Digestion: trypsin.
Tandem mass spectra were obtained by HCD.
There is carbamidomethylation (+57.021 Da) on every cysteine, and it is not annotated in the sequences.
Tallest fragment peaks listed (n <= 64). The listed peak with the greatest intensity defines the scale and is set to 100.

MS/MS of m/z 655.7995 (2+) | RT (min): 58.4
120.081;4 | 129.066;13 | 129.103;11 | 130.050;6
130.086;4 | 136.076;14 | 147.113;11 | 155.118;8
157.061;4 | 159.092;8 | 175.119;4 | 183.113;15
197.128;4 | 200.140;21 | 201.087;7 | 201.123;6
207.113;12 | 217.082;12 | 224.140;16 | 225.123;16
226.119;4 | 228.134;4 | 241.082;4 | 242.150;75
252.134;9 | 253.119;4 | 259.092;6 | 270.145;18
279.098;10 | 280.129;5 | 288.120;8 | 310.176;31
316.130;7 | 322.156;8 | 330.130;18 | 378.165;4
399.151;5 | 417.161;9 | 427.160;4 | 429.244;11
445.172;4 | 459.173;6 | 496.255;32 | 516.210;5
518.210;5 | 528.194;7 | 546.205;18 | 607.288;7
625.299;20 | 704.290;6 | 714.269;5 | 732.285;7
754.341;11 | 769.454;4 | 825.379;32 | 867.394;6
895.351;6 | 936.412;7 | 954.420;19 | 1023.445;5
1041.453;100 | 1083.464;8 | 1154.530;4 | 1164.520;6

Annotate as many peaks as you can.
a1: 129.066
y1-H2O: 129.103
y1-NH3: 130.086
Y immonium: 136.076
y1: 147.113
b1: 157.061
W immonium: 159.092
internal-IS-H2O: 183.113
internal-EA: 201.087
internal-IS: 201.123
internal-SE: 217.082
internal-EE-H2O: 241.082
a2: 242.150
b2-H2O: 252.134
b2-NH3: 253.119
internal-EE: 259.092
b2: 270.145
internal-SEA: 288.120
y2: 310.176
internal-EW: 316.130
internal-EAE: 330.130
internal-SEAE: 417.161
internal-EEW-H2O: 427.160
internal-EEW: 445.172
internal-EAEE: 459.173
y3: 496.255
internal-AEEW: 516.210
y4-H2O: 607.288
y4: 625.299
y5: 754.341
y6: 825.379
y7-H2O: 936.412
y7: 954.420
y8-H2O: 1023.445
y8: 1041.453
y9: 1154.530

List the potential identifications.
(+42.01)-NISEAEEWYK
Confidence: high, 99%

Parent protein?
Desmin (DES, P17661), residues 288 to 297.